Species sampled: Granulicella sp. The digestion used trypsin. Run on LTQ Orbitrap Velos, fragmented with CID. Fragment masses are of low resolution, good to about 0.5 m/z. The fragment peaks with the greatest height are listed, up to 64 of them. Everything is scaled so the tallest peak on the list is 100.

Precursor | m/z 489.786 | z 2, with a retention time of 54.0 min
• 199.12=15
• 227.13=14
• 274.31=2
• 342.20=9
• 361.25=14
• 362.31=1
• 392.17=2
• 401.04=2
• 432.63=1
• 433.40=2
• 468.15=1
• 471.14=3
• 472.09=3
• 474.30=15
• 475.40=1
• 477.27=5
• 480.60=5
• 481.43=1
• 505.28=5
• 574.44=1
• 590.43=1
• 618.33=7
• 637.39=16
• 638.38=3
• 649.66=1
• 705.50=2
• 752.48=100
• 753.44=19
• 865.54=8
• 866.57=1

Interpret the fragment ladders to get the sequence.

With m/z 489.786 and charge 2+, the precursor has a neutral mass of 977.557 Da.

y ions, from the C-terminus, starting at water plus a proton (19.018):
y? 361.25: +342.23 = a gap, perhaps R + W
y? 474.30: +113.05 = L/I
y? 637.39: +163.09 = Y
y? 752.48: +115.09 = D
y? 865.54: +113.06 = L/I
The last y ion falls 113.02 short of MH+, which corresponds to L/I

b-ion ladder, read starting at the N-terminus, from a single proton (1.007):
b2 227.13: +226.12 = a gap, perhaps E + P, or L/I + L/I
b3 342.20: +115.07 = D
b4 505.28: +163.08 = Y
b5 618.33: +113.05 = L/I
From the last b ion to the whole peptide (MH+, less water): 342.22 = a gap, perhaps R + W

The steps fix LLDYL[342.23], where a mass stands for residues that they leave open. Read L as L or I.

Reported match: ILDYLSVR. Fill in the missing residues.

SVR weighs 342.202, for the gap of 342.23.
Its calculated mass is 977.555 Da, and the precursor gives 977.557.

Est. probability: 99%
Labelled peaks: a2 at 199.12, b2 at 227.13, b3 at 342.20, y3 at 361.25, y3 isotope at 362.31, y4 at 474.30, y4 isotope at 475.40, a4 at 477.27, b4 at 505.28, b5 at 618.33, y5 at 637.39, y5 isotope at 638.38, y6 at 752.48, y6 isotope at 753.44, y7 at 865.54, y7 isotope at 866.57